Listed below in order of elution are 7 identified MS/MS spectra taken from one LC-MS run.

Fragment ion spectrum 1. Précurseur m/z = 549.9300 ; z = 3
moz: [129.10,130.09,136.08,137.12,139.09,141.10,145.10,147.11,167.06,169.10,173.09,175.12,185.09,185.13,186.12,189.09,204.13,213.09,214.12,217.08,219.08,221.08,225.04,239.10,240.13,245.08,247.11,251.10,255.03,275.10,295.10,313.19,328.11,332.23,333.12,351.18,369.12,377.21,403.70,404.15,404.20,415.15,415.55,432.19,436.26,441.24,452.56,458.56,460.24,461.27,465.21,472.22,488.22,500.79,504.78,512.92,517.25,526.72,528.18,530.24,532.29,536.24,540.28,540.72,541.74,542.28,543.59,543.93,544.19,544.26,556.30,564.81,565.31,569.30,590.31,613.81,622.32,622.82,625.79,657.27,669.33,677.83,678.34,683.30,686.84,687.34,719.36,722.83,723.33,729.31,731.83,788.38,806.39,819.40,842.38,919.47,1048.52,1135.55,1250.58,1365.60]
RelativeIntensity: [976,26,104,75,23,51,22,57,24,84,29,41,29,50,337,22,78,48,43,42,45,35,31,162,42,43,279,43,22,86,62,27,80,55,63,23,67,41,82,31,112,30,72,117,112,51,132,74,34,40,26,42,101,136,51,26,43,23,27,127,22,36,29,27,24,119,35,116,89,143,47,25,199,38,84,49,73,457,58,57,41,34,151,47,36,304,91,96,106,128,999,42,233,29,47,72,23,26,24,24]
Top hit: GKPDDSELSEEEKGK
Confidence: 99%
Other possibilities: none in contention
What each peak is: y1-H2O at 129.10, y1-NH3 at 130.09, y1 at 147.11, b2-NH3 at 169.10, b2 at 186.12, y2 at 204.13, int PDD at 328.11, y3 at 332.23, y6-H2O²⁺ at 351.18, y7²⁺ at 403.70, int PDDS at 415.15, y8²⁺ at 460.24, y4 at 461.27, b9²⁺ at 465.21, y13³⁺ at 488.22, precursor-H2O³⁺ at 543.93, int PDDSE at 544.19, precursor-NH3³⁺ at 544.26, y5 at 590.31, y11²⁺ at 625.79, int PDDSEL at 657.27, y12²⁺ at 683.30, y6 at 719.36, b13²⁺ at 722.83, b13²⁺ iso1 at 723.33, b7 at 729.31, y13²⁺ at 731.83, y7-H2O at 788.38, y7 at 806.39, b8 at 842.38, y8 at 919.47, y9 at 1048.52, y10 at 1135.55, y11 at 1250.58, y12 at 1365.60

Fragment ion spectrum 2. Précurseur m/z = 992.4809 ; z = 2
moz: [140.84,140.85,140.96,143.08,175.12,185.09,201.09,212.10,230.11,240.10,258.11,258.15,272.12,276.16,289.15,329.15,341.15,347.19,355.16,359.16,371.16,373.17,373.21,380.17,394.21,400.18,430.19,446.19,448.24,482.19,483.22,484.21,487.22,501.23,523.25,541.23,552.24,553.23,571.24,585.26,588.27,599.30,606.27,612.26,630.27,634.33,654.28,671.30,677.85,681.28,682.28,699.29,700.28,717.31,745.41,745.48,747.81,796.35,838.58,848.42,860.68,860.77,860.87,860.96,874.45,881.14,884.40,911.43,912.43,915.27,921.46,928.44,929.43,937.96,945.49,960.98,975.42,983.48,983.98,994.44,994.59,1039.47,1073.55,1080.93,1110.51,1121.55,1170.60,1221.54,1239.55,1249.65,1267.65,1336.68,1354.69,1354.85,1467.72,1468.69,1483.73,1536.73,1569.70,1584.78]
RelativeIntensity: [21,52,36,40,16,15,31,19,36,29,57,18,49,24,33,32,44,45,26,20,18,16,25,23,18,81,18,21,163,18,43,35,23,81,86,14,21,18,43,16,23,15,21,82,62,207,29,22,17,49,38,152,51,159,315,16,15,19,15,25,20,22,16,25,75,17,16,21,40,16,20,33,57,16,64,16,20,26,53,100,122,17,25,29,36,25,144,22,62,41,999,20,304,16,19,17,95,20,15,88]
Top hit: AAEQTESPPQAEPTVTAEK
Confidence: 99%
Other possibilities: none in contention
What each peak is: b2 at 143.08, int SP at 185.09, int AE at 201.09, int QT-H2O at 212.10, int QT at 230.11, int EQ-H2O at 240.10, int EQ at 258.11, y2-H2O at 258.15, b3 at 272.12, y2 at 276.16, int AEQ at 329.15, int EQT-H2O at 341.15, y3 at 347.19, int EQT at 359.16, int TVTA at 373.21, int PPQA at 394.21, b4 at 400.18, int AEQT at 430.19, int QTES at 446.19, y4 at 448.24, b5-H2O at 483.22, b5-NH3 at 484.21, b5 at 501.23, int PPQAE at 523.25, int PTVTAE at 599.30, b6-H2O at 612.26, b6 at 630.27, y12²⁺ at 634.33, y13²⁺ at 677.85, b7-H2O at 699.29, b7-NH3 at 700.28, b7 at 717.31, y7 at 745.41, b8-H2O at 796.35, y16-NH3²⁺ at 848.42, y8 at 874.45, y17-H2O²⁺ at 912.43, y9 at 945.49, precursor-H2O²⁺ at 983.48, precursor-H2O²⁺ iso1 at 983.98, b10 at 1039.47, y10 at 1073.55, b11 at 1110.51, y11 at 1170.60, b12-H2O at 1221.54, b12 at 1239.55, y12-H2O at 1249.65, y12 at 1267.65, y13-H2O at 1336.68, y13 at 1354.69, y14 at 1483.73, b15 at 1536.73, y15 at 1584.78

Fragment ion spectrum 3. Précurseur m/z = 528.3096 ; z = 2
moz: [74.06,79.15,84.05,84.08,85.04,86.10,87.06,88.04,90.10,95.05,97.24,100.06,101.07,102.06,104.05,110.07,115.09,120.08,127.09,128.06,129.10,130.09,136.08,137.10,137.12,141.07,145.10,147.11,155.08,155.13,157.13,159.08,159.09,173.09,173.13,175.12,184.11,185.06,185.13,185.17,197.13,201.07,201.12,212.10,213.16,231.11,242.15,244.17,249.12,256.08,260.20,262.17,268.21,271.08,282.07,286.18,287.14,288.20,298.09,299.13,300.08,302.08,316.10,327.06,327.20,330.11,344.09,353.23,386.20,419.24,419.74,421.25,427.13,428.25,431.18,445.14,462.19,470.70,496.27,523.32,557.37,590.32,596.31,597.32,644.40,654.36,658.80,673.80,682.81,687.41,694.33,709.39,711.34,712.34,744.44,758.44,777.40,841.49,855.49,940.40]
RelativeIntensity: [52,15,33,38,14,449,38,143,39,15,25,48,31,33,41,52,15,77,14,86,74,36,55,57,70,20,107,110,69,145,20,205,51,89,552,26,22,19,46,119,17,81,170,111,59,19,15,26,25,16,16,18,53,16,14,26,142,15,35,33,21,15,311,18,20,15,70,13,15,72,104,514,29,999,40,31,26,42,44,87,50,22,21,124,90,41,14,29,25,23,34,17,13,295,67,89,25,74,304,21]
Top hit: SLPNSPSLLK
Confidence: 99%
Other possibilities: none in contention
What each peak is: immonium K-NH3 at 84.08, immonium L/I at 86.10, immonium N at 87.06, y1-H2O at 129.10, y1-NH3 at 130.09, y1 at 147.11, a2 at 173.13, b2 at 201.12, y2 at 260.20, int PNS at 299.13, y8-H2O²⁺ at 419.24, y8-NH3²⁺ at 419.74, y8²⁺ at 428.25, y5 at 557.37, b6 at 596.31, y6 at 644.40, y7 at 758.44, y8 at 855.49

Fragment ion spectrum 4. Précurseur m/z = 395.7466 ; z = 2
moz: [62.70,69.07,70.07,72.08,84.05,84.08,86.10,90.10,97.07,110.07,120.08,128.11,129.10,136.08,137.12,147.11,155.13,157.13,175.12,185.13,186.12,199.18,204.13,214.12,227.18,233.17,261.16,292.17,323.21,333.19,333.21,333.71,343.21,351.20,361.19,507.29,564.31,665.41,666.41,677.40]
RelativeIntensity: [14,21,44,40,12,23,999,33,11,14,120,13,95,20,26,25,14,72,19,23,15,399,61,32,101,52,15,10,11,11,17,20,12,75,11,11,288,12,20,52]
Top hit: LLGGVFGK
Confidence: 99%
Other possibilities: none in contention
What each peak is: immonium V at 72.08, immonium K-NH3 at 84.08, immonium L/I at 86.10, immonium F at 120.08, y1-H2O at 129.10, y1 at 147.11, y2-H2O at 186.12, a2 at 199.18, y2 at 204.13, int GGV at 214.12, b2 at 227.18, b4-H2O at 323.21, y3-H2O at 333.19, y3 at 351.20, int GGVF at 361.19, y5 at 507.29, y6 at 564.31, y7 at 677.40

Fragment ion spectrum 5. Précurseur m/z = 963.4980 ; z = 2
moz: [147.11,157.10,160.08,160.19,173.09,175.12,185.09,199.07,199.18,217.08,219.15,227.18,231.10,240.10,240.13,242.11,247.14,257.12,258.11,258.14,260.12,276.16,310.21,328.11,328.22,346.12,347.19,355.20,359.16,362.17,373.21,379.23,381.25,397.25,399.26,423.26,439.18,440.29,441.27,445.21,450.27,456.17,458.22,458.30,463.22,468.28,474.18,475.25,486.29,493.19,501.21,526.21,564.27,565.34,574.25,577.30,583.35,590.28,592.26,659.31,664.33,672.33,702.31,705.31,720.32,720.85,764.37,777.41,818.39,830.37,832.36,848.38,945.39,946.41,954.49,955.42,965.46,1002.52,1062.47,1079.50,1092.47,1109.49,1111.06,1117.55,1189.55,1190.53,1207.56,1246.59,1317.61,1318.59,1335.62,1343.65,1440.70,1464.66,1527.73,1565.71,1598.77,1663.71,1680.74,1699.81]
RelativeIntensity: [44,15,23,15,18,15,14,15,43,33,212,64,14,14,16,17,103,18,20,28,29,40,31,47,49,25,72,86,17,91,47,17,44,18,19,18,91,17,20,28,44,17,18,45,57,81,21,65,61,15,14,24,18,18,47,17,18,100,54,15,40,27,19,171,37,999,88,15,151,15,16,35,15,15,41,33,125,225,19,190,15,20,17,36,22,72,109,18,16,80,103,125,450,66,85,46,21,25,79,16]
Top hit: LLTASPPEDPQLSTEATR
Confidence: 99%
Other possibilities: none in contention
What each peak is: int SP-CO at 157.10, int TA at 173.09, y1 at 175.12, int SP at 185.09, a2 at 199.18, b2 at 227.18, int TE at 231.10, int TAS-H2O at 242.11, int TAS at 260.12, b3-H2O at 310.21, b3 at 328.22, int LTAS at 373.21, b4-H2O at 381.25, b4 at 399.26, int PPED at 439.18, a5 at 458.30, b5-H2O at 468.28, b5 at 486.29, b6-H2O at 565.34, y5 at 577.30, b6 at 583.35, y6 at 664.33, y12²⁺ at 672.33, y13²⁺ at 720.85, y14²⁺ at 764.37, y7 at 777.41, precursor-H2O²⁺ at 954.49, y9 at 1002.52, y10 at 1117.55, y11 at 1246.59, y12 at 1343.65, y13 at 1440.70, y14 at 1527.73, y15 at 1598.77, y16 at 1699.81
Looks chimeric with: FVDTEQQNFLDDQAEK/2 at m/z 963.94, with y1 at 147.11, b2 at 247.14, y2 at 276.16, y3 at 347.19, b3 at 362.17, b4 at 463.22, y4 at 475.25, y5 at 590.28, b5 at 592.26, y6 at 705.31, b6 at 720.32, y7 at 818.39, b7 at 848.38, y8 at 965.46, y9 at 1079.50, b9 at 1109.49, y10 at 1207.56, y11 at 1335.62, y12 at 1464.66, y13 at 1565.71, y14 at 1680.74

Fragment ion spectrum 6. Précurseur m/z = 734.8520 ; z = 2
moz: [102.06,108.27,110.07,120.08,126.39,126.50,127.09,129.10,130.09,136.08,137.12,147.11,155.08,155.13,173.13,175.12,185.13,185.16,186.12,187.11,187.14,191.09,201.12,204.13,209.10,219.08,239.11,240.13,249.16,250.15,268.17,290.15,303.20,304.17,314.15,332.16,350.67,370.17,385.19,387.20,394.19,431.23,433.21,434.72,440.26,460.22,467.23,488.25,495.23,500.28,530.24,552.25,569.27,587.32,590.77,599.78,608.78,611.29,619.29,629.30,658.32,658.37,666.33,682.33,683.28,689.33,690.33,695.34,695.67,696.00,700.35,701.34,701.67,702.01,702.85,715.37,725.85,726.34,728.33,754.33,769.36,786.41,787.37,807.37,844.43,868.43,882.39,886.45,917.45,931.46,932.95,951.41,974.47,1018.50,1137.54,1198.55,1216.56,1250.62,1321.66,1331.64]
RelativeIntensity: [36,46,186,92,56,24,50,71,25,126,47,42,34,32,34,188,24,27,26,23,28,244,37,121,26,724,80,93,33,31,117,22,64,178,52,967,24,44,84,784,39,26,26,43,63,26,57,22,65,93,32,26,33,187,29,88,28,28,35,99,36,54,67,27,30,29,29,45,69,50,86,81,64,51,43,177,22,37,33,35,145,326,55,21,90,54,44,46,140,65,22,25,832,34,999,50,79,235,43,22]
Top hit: M(ox)ALYGMAQSIPDR
Confidence: 99%
Other possibilities: none in contention
What each peak is: immonium Y at 136.08, b2-CH4SO at 155.08, int SI-CO at 173.13, y1 at 175.12, int AL at 185.13, a2 at 191.09, int SI at 201.12, b2 at 219.08, b3-CH4SO at 268.17, y2 at 290.15, a3 at 304.17, b3-H2O at 314.15, b3 at 332.16, y3-NH3 at 370.17, y3 at 387.20, b4-CH4SO at 431.23, a4 at 467.23, b5-CH4SO at 488.25, b4 at 495.23, y4 at 500.28, b5 at 552.25, y10²⁺ at 569.27, y5 at 587.32, b6-CH4SO at 619.29, b7-CH4SO at 690.33, precursor-CH4SO²⁺ at 702.85, y6 at 715.37, precursor-H2O²⁺ at 725.85, precursor-NH3²⁺ at 726.34, b7 at 754.33, y7 at 786.41, b8 at 882.39, y8 at 917.45, b9-H2O at 951.41, y9 at 974.47, b10-CH4SO at 1018.50, y10 at 1137.54, y11 at 1250.62, y12 at 1321.66

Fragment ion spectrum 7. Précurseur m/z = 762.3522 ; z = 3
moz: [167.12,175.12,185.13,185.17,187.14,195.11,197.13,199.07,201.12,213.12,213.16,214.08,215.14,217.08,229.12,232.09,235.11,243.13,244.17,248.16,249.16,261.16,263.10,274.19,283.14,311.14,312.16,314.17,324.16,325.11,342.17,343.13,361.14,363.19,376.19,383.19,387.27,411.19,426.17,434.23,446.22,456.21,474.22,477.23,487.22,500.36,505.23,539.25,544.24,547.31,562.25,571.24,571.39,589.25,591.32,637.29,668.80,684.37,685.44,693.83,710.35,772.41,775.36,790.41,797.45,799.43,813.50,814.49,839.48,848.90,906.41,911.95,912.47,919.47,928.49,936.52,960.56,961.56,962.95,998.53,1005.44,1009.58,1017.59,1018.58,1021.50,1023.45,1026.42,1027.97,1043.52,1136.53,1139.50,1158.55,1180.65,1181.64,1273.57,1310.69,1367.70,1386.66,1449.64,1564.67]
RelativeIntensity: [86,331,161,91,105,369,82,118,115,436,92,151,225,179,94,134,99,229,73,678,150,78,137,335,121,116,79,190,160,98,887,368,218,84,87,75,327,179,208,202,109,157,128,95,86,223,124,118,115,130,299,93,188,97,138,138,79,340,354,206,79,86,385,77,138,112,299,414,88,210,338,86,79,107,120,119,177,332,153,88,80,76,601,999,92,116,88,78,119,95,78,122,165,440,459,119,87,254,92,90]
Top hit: SGSELDFYIDDDMIHIADTK
Confidence: 99%
Other possibilities: none in contention
What each peak is: b3-H2O at 214.08, b3 at 232.09, y2 at 248.16, b4-H2O at 343.13, b4 at 361.14, y3 at 363.19, int LDF at 376.19, int DFY at 426.17, y4 at 434.23, a5 at 446.22, b5-H2O at 456.21, b5 at 474.22, int ELDF at 505.23, int LDFY at 539.25, y5 at 547.31, b6-H2O at 571.24, b6 at 589.25, y11²⁺ at 637.29, y6 at 684.37, y12²⁺ at 693.83, y13²⁺ at 775.36, y7 at 797.45, y14²⁺ at 848.90, y15²⁺ at 906.41, y8 at 928.49, y16²⁺ at 962.95, y9 at 1043.52, y10 at 1158.55, y11 at 1273.57, y12 at 1386.66

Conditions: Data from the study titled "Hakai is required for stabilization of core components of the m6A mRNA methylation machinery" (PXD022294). Species sampled: Drosophila melanogaster. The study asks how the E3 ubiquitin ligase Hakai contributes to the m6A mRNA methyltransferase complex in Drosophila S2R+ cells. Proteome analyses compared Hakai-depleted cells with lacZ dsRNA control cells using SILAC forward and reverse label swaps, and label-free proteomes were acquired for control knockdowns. Sample conditions: strain: S2R+; material: cells; silac mix: Hakai knockdown (heavy) vs lacZ control knockdown (light), forward. Enzymatic digestion was performed using trypsin. The instrument in this experiment was Q Exactive Plus; ions were fragmented by HCD.